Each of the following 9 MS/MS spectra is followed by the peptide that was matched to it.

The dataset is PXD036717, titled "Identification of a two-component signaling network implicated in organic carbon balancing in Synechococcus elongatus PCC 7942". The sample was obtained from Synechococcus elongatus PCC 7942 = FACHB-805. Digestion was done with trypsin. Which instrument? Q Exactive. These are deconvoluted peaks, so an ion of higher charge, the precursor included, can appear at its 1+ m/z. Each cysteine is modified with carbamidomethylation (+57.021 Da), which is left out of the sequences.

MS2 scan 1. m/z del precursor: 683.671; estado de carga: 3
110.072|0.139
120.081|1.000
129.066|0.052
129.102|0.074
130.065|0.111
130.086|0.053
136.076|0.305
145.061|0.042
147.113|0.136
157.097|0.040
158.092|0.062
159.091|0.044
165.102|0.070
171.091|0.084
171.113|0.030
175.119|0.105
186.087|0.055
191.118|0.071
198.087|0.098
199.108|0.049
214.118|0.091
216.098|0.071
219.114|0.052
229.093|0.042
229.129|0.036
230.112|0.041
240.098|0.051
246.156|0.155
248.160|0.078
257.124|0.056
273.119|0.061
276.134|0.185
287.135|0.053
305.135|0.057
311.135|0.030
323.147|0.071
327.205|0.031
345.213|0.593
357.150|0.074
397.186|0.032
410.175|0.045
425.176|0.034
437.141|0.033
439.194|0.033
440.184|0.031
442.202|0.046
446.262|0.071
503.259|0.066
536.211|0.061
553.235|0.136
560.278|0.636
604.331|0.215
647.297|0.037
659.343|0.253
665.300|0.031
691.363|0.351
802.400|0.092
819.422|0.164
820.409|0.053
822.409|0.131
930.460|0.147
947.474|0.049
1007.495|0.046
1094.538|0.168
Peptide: GGVNNQVGSAAFQQSGTTPTK
P(correct): 0.99
Could also be: none found
Formula: C85H137N27O32; Share of listed intensity explained: 62%; Backbone bonds with an ion: 11 of 20; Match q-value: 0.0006
Assigned peaks: 120.08 is imm. F; 129.10 is y1-H2O; 130.09 is y1-NH3; 145.06 is internal GS; 147.11 is y1; 157.10 is internal GV; 171.11 is internal TP-CO; 191.12 is internal AF-CO; 198.09 is internal QS-H2O; 199.11 is internal TP; 214.12 is b3; 216.10 is internal QS; 219.11 is internal AF; 229.09 is internal NN; 229.13 is internal QQ-CO; 230.11 is internal SAA; 248.16 is y2; 257.12 is internal QQ; 273.12 is internal QSG; 276.13 is internal FQ; 287.14 is internal GSAA; 311.14 is b4-NH3; 327.21 is y3-H2O; 345.21 is y3; 357.15 is internal NNQ; 425.18 is b5-NH3; 442.20 is b5; 446.26 is y4; 553.24 is b6-NH3; 604.33 is y6; 691.36 is y7; 802.40 is y8-NH3; 819.42 is y8; 930.46 is y9-NH3; 947.47 is y9; 1094.54 is y10

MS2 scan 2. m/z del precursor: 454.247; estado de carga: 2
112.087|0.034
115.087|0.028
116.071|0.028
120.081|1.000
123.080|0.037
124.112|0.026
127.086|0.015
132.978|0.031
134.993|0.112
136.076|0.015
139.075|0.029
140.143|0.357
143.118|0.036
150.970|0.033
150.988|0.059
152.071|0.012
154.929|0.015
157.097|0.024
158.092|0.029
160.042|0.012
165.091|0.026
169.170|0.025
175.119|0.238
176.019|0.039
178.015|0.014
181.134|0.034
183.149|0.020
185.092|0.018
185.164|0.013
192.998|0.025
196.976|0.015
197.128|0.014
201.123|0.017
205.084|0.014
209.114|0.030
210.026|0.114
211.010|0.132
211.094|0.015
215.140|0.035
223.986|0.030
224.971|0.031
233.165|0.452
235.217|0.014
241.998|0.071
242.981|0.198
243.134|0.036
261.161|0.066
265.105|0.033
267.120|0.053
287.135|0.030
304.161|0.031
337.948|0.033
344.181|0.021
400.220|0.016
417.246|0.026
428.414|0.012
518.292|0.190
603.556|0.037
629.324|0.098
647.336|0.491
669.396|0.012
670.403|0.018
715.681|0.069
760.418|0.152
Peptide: FLETLER
P(correct): 0.99
Could also be: none found
Formula: C41H66N10O13; Share of listed intensity explained: 59%; Backbone bonds with an ion: 6 of 6; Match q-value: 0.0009
Assigned peaks: 112.09 is imm. R-NH3; 120.08 is imm. F; 158.09 is y1-NH3; 175.12 is y1; 197.13 is internal TL-H2O; 215.14 is internal TL; 233.17 is a2; 243.13 is internal LE; 261.16 is b2; 287.14 is y2-NH3; 304.16 is y2; 344.18 is internal LET; 400.22 is y3-NH3; 417.25 is y3; 518.29 is y4; 629.32 is y5-H2O; 647.34 is y5; 760.42 is y6

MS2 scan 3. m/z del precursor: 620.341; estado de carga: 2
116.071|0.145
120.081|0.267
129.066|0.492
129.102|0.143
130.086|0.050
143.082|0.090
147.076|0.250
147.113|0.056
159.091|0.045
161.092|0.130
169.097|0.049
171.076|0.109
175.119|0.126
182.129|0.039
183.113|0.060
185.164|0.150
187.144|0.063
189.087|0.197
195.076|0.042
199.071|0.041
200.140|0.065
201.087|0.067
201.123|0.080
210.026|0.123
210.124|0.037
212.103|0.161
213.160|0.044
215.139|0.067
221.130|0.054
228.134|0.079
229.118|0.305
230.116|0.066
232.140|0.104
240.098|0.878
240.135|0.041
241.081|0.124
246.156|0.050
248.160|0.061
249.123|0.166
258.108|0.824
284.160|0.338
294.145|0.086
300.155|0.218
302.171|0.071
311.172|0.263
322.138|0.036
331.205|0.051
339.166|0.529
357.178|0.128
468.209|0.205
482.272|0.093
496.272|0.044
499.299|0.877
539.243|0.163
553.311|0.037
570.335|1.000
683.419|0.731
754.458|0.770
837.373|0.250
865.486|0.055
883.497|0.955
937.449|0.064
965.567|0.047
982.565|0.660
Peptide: EQVEAIAPAVGR
P(correct): 0.90
Could also be: none found
Formula: C53H90N16O18; Share of listed intensity explained: 68%; Backbone bonds with an ion: 9 of 11; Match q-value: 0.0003
Assigned peaks: 169.10 is internal AP; 175.12 is y1; 200.14 is internal QV-CO; 201.09 is internal EA; 201.12 is internal VE-CO; 228.13 is internal QV; 229.12 is internal VE; 230.12 is a2; 232.14 is y2; 240.10 is b2-H2O; 240.14 is internal APA; 241.08 is b2-NH3; 258.11 is b2; 300.16 is internal VEA; 331.21 is y3; 339.17 is b3-H2O; 357.18 is b3; 468.21 is b4-H2O; 482.27 is y5-NH3; 499.30 is y5; 539.24 is b5-H2O; 553.31 is y6-NH3; 570.34 is y6; 683.42 is y7; 754.46 is y8; 865.49 is y9-H2O; 883.50 is y9; 982.57 is y10

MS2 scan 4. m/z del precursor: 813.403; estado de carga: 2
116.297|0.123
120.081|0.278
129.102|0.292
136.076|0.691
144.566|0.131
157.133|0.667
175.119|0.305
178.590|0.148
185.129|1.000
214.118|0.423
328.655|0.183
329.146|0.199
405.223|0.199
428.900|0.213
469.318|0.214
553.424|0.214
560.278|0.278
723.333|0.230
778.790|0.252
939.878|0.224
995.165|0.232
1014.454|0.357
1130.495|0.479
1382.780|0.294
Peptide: ALVGGVDYQASQFDR
P(correct): 0.90
Could also be: none found
Formula: C71H108N20O24; Share of listed intensity explained: 54%; Backbone bonds with an ion: 4 of 14; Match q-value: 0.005
Assigned peaks: 120.08 is imm. F; 136.08 is imm. Y; 157.13 is a2; 175.12 is y1; 185.13 is b2; 214.12 is internal VGG; 329.15 is internal GGVD; 723.33 is y6; 1014.45 is y8

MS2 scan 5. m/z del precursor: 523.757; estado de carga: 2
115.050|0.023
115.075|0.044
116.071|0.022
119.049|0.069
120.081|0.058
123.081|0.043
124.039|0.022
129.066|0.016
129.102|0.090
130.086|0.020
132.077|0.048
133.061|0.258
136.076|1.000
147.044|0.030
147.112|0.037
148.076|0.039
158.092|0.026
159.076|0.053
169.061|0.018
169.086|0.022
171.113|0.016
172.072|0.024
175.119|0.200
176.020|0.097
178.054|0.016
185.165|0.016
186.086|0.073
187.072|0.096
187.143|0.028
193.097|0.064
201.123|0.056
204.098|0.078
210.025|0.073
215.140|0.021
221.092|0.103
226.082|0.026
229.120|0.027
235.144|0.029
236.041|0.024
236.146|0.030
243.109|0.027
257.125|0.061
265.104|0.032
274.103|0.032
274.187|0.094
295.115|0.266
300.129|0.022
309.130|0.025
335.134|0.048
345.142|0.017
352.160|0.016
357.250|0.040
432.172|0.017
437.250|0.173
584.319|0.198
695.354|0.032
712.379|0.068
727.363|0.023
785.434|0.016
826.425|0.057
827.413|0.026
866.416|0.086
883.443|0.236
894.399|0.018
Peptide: YGNQFYVR
P(correct): 0.99
Could also be: none found
Formula: C49H67N13O13; Share of listed intensity explained: 54%; Backbone bonds with an ion: 7 of 7; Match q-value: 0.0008
Assigned peaks: 120.08 is imm. F; 136.08 is imm. Y; 158.09 is y1-NH3; 172.07 is internal GN; 175.12 is y1; 193.10 is a2; 221.09 is b2; 243.11 is internal NQ; 274.19 is y2; 300.13 is internal GNQ; 335.13 is b3; 437.25 is y3; 584.32 is y4; 695.35 is y5-NH3; 712.38 is y5; 826.43 is y6; 866.42 is y7-NH3; 883.44 is y7

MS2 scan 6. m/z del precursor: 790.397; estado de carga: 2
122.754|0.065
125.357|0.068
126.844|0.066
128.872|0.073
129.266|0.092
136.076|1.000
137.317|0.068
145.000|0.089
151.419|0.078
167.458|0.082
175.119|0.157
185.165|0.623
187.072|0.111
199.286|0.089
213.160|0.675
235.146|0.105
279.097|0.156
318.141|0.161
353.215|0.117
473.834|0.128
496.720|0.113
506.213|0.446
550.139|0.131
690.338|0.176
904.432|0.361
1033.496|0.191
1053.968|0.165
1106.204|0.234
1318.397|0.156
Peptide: IVYTAQDVLAGNCR
P(correct): 0.90
Could also be: none found
Formula: C67H110N20O22S; Share of listed intensity explained: 58%; Backbone bonds with an ion: 5 of 13; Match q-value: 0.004
Assigned peaks: 136.08 is imm. Y; 175.12 is y1; 185.17 is a2; 213.16 is b2; 506.21 is y4; 690.34 is y6; 904.43 is y8

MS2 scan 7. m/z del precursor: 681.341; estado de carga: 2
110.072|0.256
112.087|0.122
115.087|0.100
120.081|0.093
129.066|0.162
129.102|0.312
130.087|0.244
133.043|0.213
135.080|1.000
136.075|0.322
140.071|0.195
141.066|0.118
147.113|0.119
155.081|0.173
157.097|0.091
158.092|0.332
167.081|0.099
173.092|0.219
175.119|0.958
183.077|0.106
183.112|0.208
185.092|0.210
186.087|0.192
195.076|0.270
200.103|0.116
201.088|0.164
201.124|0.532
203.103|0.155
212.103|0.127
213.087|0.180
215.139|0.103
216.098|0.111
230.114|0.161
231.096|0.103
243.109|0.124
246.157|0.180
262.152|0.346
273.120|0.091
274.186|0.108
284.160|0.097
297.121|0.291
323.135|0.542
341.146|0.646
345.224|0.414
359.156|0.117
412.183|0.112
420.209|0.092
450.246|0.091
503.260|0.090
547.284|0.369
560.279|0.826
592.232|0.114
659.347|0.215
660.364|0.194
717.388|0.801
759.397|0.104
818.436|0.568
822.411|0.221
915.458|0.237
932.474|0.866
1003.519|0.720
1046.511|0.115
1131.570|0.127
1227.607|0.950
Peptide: ETQANTGLSDAVR
P(correct): 0.90
Could also be: none found
Formula: C54H92N18O23; Share of listed intensity explained: 41%; Backbone bonds with an ion: 10 of 12; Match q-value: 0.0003
Assigned peaks: 112.09 is imm. R-NH3; 158.09 is y1-NH3; 175.12 is y1; 203.10 is a2; 213.09 is b2-H2O; 231.10 is b2; 273.12 is internal NTG; 274.19 is y2; 341.15 is b3-H2O; 345.22 is y3; 359.16 is b3; 412.18 is b4-H2O; 547.28 is y5; 660.36 is y6; 717.39 is y7; 818.44 is y8; 915.46 is y9-NH3; 932.47 is y9; 1003.52 is y10; 1131.57 is y11

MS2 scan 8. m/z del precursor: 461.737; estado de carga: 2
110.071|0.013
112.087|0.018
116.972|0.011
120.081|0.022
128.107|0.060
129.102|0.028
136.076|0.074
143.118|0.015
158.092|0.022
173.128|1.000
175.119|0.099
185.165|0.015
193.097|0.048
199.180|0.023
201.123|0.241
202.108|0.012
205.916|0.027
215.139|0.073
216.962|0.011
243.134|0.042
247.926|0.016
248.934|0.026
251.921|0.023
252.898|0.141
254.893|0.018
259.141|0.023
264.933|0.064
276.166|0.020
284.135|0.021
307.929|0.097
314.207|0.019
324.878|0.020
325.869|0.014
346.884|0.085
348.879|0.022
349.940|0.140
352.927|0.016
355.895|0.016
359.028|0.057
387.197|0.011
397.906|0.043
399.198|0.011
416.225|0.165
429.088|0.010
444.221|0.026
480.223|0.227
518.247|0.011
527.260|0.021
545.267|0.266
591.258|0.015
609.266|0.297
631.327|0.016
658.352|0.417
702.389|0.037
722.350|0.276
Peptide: SIIEGM[+15.9949]TR
P(correct): 0.99
Could also be: none found
Formula: C37H67N11O14S; Share of listed intensity explained: 71%; Backbone bonds with an ion: 5 of 7; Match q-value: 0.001
Assigned peaks: 112.09 is imm. R-NH3; 158.09 is y1-NH3; 173.13 is a2; 175.12 is y1; 201.12 is b2; 215.14 is internal IE-CO; 243.13 is internal IE; 259.14 is y2-NH3; 276.17 is y2; 314.21 is b3; 416.23 is y4-CH4SO; 480.22 is y4; 545.27 is y5-CH4SO; 591.26 is y5-H2O; 609.27 is y5; 658.35 is y6-CH4SO; 722.35 is y6

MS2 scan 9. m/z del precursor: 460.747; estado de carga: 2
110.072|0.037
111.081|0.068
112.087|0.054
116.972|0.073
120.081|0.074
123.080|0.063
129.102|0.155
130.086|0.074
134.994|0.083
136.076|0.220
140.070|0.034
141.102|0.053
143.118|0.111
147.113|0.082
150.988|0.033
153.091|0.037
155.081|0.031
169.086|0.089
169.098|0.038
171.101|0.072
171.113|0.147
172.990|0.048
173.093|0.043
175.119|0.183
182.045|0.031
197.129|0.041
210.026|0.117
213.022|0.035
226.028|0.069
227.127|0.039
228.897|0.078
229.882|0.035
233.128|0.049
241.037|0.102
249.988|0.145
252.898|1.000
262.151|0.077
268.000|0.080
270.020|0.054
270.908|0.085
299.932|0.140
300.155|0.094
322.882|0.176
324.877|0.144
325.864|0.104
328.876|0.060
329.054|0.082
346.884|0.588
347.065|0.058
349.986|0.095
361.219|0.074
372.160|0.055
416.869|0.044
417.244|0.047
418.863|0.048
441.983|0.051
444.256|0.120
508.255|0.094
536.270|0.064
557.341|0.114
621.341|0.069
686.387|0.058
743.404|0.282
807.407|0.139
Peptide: LGELM[+15.9949]VSR
P(correct): 0.90
Could also be: none found
Formula: C38H69N11O13S; Share of listed intensity explained: 24%; Backbone bonds with an ion: 7 of 7; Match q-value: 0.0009
Assigned peaks: 112.09 is imm. R-NH3; 143.12 is a2; 171.11 is b2; 175.12 is y1; 262.15 is y2; 300.16 is b3; 361.22 is y3; 444.26 is y4-CH4SO; 508.26 is y4; 557.34 is y5-CH4SO; 621.34 is y5; 686.39 is y6-CH4SO; 743.40 is y7-CH4SO; 807.41 is y7